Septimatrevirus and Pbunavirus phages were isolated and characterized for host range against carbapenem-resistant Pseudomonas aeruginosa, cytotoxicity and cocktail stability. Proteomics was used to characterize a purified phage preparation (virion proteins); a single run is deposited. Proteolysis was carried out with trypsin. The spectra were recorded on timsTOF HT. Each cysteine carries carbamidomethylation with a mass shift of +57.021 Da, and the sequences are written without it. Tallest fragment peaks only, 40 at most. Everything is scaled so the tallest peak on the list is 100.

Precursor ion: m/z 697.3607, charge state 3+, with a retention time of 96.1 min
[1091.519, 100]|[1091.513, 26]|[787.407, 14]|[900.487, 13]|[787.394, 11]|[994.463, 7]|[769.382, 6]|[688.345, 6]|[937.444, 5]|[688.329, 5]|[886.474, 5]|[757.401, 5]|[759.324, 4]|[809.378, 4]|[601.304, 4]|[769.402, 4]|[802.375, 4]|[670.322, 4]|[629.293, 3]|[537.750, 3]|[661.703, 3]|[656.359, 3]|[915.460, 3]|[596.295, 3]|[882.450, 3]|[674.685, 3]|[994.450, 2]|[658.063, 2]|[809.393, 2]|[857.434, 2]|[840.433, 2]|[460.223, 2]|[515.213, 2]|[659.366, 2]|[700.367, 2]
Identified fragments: 460.223: y_7-H2O++, 537.750: y_9-NH3++, 656.359: b_6, 769.382: b_7-H2O, 787.407: b_7, 809.378: y_6, 900.487: b_8, 937.444: y_7, 994.463: y_8, 1091.513: y_9
What it could be: {"VLSLQDMLVPGQEEAFWK": "90%"}
Modified residues: none | Calculated monoisotopic mass: 2089.0554 Da | Precursor mass error: +2.3 ppm | Observed mass: 2089.060 Da